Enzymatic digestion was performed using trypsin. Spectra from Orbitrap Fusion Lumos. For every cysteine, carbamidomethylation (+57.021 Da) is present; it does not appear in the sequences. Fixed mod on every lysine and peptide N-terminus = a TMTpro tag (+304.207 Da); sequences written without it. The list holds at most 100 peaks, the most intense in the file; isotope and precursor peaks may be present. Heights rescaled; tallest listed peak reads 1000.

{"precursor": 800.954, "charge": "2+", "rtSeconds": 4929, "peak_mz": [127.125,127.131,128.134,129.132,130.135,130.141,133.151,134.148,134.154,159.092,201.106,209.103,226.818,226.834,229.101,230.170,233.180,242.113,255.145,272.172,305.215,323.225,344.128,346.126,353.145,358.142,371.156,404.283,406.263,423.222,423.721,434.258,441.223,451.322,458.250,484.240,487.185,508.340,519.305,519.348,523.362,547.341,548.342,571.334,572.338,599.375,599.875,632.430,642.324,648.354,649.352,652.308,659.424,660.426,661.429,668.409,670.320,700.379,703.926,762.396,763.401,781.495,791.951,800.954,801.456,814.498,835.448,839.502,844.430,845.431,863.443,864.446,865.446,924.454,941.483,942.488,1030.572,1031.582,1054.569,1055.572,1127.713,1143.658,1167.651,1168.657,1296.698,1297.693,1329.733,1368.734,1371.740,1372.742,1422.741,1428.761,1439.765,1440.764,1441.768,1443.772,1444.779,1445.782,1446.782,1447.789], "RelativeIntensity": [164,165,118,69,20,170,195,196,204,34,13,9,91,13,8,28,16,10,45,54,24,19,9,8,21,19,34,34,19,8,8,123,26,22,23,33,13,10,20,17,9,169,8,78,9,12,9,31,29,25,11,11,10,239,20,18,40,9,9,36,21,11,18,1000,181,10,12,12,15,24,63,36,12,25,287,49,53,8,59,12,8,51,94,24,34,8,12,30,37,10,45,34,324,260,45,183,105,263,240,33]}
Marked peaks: 272.172 = y2 | 458.250 = y3 | 571.334 = y4 | 700.379 = y5 | 844.430 = y7 | 941.483 = y8 | 1054.569 = y9 | 1167.651 = y10 | 434.258 = b1 | 547.341 = b2 | 660.426 = b3 | 814.498 = b5 | 1030.572 = b7 | 1143.658 = b8 | 1329.733 = b9 | 255.145 = y2-NH3 | 441.223 = y3-NH3 | 924.454 = y8-NH3 | 406.263 = a1 | 519.348 = a2 | 632.430 = a3 | 791.951 = parent-H2O(2+) | 800.954 = parent(2+) | 242.113 = int(PGS) | 371.156 = int(PGSE) | 484.240 = int(PGSEL) | 670.320 = int(PGSELW) | 159.092 = imm(W) | 305.215 = tag ion | 127.125 = reporter | 127.131 = reporter | 128.134 = reporter | 129.132 = reporter | 130.135 = reporter | 130.141 = reporter | 133.151 = reporter | 134.148 = reporter | 134.154 = reporter | 548.342 = b2+i | 572.338 = y4+i | 661.429 = b3+i | 801.456 = parent(2+)+i | 942.488 = y8+i | 1031.582 = b7+i | 1055.572 = y9+i | 1168.657 = y10+i
Sequence: ELIPGSELWPR
Assignment confidence: near certain, 99%
Modified residues: only the fixed ones
Chemical formula: C68[13C]7H118N16[15N]2O20
Calculated monoisotopic mass: 1599.8945 Da
Share of listed intensity explained: 64%
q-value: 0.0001